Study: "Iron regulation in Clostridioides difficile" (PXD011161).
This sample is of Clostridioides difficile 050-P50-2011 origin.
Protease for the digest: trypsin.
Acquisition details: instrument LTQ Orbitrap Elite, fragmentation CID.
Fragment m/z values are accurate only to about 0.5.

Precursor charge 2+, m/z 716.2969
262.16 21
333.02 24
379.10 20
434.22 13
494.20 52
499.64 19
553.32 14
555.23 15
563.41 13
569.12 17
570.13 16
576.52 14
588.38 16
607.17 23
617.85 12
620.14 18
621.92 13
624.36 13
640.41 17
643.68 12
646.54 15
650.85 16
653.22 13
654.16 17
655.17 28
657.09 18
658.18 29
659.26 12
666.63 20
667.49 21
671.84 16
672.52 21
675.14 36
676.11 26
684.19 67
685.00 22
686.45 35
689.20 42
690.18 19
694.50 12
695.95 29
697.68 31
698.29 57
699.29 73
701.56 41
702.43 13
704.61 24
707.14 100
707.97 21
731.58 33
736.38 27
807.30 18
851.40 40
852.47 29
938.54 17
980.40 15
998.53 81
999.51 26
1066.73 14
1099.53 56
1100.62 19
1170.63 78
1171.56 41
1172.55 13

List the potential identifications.
1. NM[Oxidation]ATFDEIDM[Oxidation]GR	99%

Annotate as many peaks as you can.
262.16 b(2); 333.02 b(3); 379.10 y(3); 434.22 b(4); 494.20 y(4); 553.32 a(5); 563.41 b(5)-18; 607.17 y(5); 707.14 precursor-18^2; 736.38 y(6); 807.30 b(7)-18; 851.40 y(7); 938.54 b(8); 998.53 y(8); 999.51 y(8) iso1; 1099.53 y(9); 1100.62 y(9) iso1; 1170.63 y(10); 1171.56 y(10) iso1

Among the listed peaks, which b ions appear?
b2, b3, b4 and b8.